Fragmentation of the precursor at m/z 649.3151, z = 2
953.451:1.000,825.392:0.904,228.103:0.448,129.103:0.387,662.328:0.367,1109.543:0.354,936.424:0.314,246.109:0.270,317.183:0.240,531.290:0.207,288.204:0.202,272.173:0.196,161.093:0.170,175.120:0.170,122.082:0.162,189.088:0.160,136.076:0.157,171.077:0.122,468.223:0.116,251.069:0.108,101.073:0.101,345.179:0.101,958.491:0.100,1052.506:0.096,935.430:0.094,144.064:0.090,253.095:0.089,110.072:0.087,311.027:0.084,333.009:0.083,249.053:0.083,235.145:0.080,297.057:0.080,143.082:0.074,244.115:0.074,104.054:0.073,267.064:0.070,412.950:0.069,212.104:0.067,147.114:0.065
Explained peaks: {"175.120": "y1 +R", "288.204": "y2 +L", "531.290": "y4 +NE", "662.328": "y5 +M", "825.392": "y6 +Y", "953.451": "y7 +Q", "1052.506": "y8 +V", "1109.543": "y9 +G", "189.088": "b2 +TS", "246.109": "b3 +G", "345.179": "b4 +V", "935.430": "y7-H2O", "936.424": "y7-NH3", "468.223": "y7-H2O²⁺", "171.077": "b2-H2O", "161.093": "a2", "317.183": "a4", "104.054": "immonium M", "136.076": "immonium Y"}
Rank 1: TSGVQYMNELR, more likely than not; or TSGVQYMNEIR, less likely
The sequence fits with Ile and with Leu.
Neutral mass: 1296.616 Da

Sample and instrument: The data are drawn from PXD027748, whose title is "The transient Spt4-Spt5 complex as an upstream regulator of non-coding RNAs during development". The sample was prepared from Paramecium tetraurelia. Conditions of this sample: material: whole-cell extract; time: beginning of sexual cycle (meiosis); medium: WGP medium, then starved; extract: anti-FLAG immunoprecipitate. The proteins had been digested by trypsin. Measurements were performed with Q Exactive as the instrument.